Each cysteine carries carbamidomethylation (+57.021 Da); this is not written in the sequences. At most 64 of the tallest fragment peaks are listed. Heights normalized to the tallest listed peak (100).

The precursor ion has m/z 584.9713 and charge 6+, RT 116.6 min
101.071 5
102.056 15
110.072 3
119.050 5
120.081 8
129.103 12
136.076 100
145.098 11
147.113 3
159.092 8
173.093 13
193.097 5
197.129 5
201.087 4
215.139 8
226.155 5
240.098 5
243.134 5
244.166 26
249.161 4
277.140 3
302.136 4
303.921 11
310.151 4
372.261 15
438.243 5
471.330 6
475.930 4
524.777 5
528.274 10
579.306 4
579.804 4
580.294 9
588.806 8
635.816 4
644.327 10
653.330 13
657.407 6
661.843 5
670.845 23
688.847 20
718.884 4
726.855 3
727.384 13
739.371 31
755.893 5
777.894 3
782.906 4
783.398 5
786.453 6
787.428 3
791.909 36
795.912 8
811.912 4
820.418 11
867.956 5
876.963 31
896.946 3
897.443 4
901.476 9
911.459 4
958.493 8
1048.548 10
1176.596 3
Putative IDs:
1) TAHKNGSTLKETAIELGYLTAEQFDEWVKPK, probability 99%
Molecular formula: C158H246N40O50
Mass error: -2.7 ppm
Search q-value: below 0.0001
Observed mass: 3503.784 Da
Residues the ladder does not order: T1-A2, N5-Y18
Marked peaks: 101.071 [Q immonium] | 102.056 [E immonium] | 110.072 [H immonium] | 120.081 [F immonium] | 129.103 [y1-H2O] | 136.076 [Y immonium] | 145.098 [a2] | 147.113 [y1] | 159.092 [W immonium] | 173.093 [b2] | 197.129 [int. TL-H2O] | 201.087 [int. AE] | 215.139 [int. TL] | 226.155 [y2-H2O] | 243.134 [int. IE] | 244.166 [y2] | 302.136 [int. ETA] | 310.151 [b3] | 372.261 [y3] | 438.243 [b4] | 471.330 [y4] | 524.777 [y8 2+] | 579.804 [y9-H2O 2+] | 580.294 [y9-NH3 2+] | 588.806 [y9 2+] | 644.327 [y10-H2O 2+] | 653.330 [y10 2+] | 657.407 [y5] | 661.843 [b13-NH3 2+] | 688.847 [y11 2+] | 739.371 [y12 2+] | 782.906 [b15-NH3 2+] | 786.453 [y6] | 795.912 [y13 2+] | 867.956 [b17-NH3 2+] | 896.946 [y15-H2O 2+] | 897.443 [y15-NH3 2+] | 901.476 [y7] | 1048.548 [y8]

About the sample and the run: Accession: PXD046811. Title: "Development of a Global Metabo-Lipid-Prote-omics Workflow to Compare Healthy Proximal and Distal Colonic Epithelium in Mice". Taxon: Mus musculus. Sample conditions: genotype: wild type; health: healthy. The peptides result from digestion with trypsin. The instrument was Q Exactive HF-X, and the fragmentation method was HCD.